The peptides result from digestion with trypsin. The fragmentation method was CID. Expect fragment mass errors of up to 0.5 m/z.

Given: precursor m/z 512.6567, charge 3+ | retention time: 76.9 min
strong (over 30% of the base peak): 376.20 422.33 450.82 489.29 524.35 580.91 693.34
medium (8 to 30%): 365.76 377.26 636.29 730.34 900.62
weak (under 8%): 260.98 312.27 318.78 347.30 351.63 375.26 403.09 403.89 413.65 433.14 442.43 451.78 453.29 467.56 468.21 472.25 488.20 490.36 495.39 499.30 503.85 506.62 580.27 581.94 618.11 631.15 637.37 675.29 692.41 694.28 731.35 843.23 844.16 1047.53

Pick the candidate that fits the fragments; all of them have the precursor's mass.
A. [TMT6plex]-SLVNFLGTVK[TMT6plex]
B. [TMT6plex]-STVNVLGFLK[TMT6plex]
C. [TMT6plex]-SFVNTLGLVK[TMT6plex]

Result: B, [TMT6plex]-STVNVLGFLK[TMT6plex]. Matched b and y ions: 2 for A, 13 for B and 1 for C.

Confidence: confident, 99%
Annotated peaks: 318.78: y3 2+ | 347.30: y4 2+ | 365.76: b5 2+ | 376.20: y1 | 377.26: y1 M+1 | 403.89: y5 2+ | 422.33: b6 2+ | 450.82: b7 2+ | 489.29: y2 | 490.36: y2 M+1 | 524.35: b8 2+ | 580.91: b9 2+ | 631.15: b4 | 636.29: y3 | 637.37: y3 M+1 | 675.29: y4-H2O | 693.34: y4 | 694.28: y4 M+1 | 730.34: b5 | 731.35: b5 M+1 | 900.62: b7 | 1047.53: b8